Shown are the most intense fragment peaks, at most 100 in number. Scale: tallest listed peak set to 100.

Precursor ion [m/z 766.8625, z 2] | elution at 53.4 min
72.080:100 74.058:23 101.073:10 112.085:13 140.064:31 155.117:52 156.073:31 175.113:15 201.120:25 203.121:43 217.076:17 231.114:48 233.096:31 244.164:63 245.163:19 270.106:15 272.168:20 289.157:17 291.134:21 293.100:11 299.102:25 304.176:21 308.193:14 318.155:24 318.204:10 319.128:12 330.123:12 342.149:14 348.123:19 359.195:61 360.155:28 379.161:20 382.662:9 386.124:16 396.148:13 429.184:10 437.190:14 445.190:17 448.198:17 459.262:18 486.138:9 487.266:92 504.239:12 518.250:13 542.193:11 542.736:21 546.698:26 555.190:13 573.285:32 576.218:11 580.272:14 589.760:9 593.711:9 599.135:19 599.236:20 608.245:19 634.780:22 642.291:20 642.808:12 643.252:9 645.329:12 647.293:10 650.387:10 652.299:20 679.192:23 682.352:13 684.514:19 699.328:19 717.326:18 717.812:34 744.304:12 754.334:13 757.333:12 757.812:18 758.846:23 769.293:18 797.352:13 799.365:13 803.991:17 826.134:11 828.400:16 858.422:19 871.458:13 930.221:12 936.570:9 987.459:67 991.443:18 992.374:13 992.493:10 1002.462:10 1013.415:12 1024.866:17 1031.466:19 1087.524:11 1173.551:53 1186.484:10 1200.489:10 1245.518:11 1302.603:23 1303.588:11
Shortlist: {"VMESVEDVADVDPK": 0.99}
Formula: C64H105N15O26S | Mass error: +1.9 ppm | Share of listed intensity explained: 30% | Bonds covered: 8 of 13 | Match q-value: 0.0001 | Organism: Haloferax mediterranei | Observed mass: 1531.710 Da
Interpreted peaks: 72.080 (V immonium); 203.121 (a_2); 231.114 (b_2); 244.164 (y_2); 342.149 (b_3-H2O); 348.123 (internal-MES); 359.195 (y_3); 360.155 (b_3); 429.184 (b_4-H2O); 445.190 (internal-ESVE); 573.285 (y_5); 642.808 (y_12-H2O++); 717.326 (y_13++); 858.422 (y_8); 987.459 (y_9); 1173.551 (y_11); 1302.603 (y_12)

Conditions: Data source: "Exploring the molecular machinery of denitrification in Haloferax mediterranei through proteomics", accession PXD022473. This one is from Haloferax mediterranei ATCC 33500. Experimental condition: strain: R-4 (ATCC 33500); material: membrane fraction (detergent micelles); genotype: wild type; treatment: anaerobic with 50 mM nitrate (denitrifying); time: 6 days anaerobic incubation; medium: 20% salt water with 0.5% yeast extract; extract: Triton X-100 solubilised membrane proteins; method: reversed-phase peptide LC, positive ESI QTOF, Auto MS/MS. The digesting enzyme was trypsin. Spectra were acquired by CID fragmentation.